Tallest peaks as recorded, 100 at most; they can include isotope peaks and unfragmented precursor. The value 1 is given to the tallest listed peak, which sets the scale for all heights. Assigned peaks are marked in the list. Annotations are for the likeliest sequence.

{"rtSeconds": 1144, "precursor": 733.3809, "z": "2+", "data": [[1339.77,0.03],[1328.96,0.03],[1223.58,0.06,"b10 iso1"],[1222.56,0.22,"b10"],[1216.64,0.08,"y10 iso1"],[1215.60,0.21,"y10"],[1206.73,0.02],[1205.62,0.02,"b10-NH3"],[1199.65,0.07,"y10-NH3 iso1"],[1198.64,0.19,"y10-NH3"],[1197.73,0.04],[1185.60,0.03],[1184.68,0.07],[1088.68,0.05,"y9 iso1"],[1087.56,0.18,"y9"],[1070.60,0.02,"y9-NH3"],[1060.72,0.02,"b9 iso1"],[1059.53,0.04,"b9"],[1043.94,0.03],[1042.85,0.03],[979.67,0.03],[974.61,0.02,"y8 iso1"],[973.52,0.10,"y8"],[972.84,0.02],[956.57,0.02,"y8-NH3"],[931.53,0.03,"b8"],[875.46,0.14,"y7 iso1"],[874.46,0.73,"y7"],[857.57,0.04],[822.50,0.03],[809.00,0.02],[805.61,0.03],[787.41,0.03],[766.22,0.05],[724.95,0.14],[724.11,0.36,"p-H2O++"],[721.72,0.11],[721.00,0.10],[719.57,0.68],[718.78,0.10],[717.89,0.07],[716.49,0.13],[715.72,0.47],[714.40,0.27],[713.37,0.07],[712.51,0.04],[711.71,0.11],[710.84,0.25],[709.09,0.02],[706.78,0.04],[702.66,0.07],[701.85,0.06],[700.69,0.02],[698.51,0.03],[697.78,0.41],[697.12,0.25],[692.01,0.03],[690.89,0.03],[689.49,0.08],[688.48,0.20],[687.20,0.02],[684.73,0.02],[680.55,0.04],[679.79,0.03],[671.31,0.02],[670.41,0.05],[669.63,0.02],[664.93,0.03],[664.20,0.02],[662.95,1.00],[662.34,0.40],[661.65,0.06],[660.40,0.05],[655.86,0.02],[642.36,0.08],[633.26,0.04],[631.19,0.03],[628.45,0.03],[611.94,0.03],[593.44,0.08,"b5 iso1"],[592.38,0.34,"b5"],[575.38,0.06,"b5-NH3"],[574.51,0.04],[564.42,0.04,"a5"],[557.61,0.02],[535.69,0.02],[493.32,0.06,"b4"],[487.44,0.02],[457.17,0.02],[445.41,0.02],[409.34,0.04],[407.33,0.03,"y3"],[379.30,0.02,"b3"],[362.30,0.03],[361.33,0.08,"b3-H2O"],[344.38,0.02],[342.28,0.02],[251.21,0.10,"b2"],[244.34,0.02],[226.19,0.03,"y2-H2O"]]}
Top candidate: HLQNVPNQQYPK
Confidence: secure
Alternatives: none close
Chemical formula: C65H100N20O19
Theoretical neutral mass: 1464.7474 Da
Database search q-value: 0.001
From protein: Serine/threonine-protein kinase CLA4 (CLA4, P48562)
Protein positions: 334-345
Order not shown by the fragments: H1-L2, P6-Q8, P11-K12

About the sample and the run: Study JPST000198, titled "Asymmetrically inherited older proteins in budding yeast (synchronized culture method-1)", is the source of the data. The sample analysed here came from Saccharomyces cerevisiae. The study looks for older proteins that are asymmetrically kept by budding yeast mother cells during division. Cells were synchronized in G1 with alpha-factor mating pheromone, then grown through one cycle while newly made proteins were labelled with a stable isotope amino acid. Mother and daughter cells were then separated and analysed in three datasets, each split into fractions. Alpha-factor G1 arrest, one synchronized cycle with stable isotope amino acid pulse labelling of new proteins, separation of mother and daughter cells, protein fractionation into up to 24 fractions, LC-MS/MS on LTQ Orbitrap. Sample conditions: material: mother cells; treatment: alpha-factor synchronization; time: one cell cycle after G1 release; fraction: fraction 21. Protein cleavage by trypsin. Spectrometer: LTQ Orbitrap. Fragment tolerance: 0.5 m/z.